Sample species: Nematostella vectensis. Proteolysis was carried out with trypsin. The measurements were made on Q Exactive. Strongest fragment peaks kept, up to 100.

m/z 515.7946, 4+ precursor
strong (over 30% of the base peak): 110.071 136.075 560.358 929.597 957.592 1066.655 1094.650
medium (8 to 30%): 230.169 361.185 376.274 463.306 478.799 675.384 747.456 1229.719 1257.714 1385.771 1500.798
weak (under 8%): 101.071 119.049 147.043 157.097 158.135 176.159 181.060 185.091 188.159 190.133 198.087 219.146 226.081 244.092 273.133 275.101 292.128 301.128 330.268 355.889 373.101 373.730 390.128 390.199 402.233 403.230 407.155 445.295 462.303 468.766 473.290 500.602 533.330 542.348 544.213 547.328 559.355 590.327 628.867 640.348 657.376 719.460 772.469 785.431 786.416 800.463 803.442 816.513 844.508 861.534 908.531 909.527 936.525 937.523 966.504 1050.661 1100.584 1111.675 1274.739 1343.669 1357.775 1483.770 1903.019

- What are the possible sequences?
  (tmt)-C(cam)K(tmt)PLHYQDPSK(tmt) (confidence 0.99)

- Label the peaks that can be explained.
  imm Q at 101.071 | imm H at 110.071 | imm Y at 136.075 | internal-PS-CO at 157.097 | internal-PS at 185.091 | whole tag at 230.169 | internal-QD at 244.092 | internal-HY-CO at 273.133 | internal-YQ at 292.128 | internal-HY at 301.128 | y1 at 376.274 | b1 at 390.199 | internal-YQD at 407.155 | y2-H2O at 445.295 | y2 at 463.306 | y3-H2O at 542.348 | internal-HYQD at 544.213 | y3 at 560.358 | y4-H2O at 657.376 | y4 at 675.384 | a2 at 719.460 | b2 at 747.456 | y5-H2O at 785.431 | y5-NH3 at 786.416 | y5 at 803.442 | a3 at 816.513 | b3 at 844.508 | a4 at 929.597 | b4 at 957.592 | y6 at 966.504 | a5 at 1066.655 | b5 at 1094.650 | a6 at 1229.719 | b6 at 1257.714 | a7 at 1357.775 | b7 at 1385.771 | b8-NH3 at 1483.770 | b8 at 1500.798

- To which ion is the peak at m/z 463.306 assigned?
  m/z 463.306: y2, the last 2 residues (SK), charge 1+.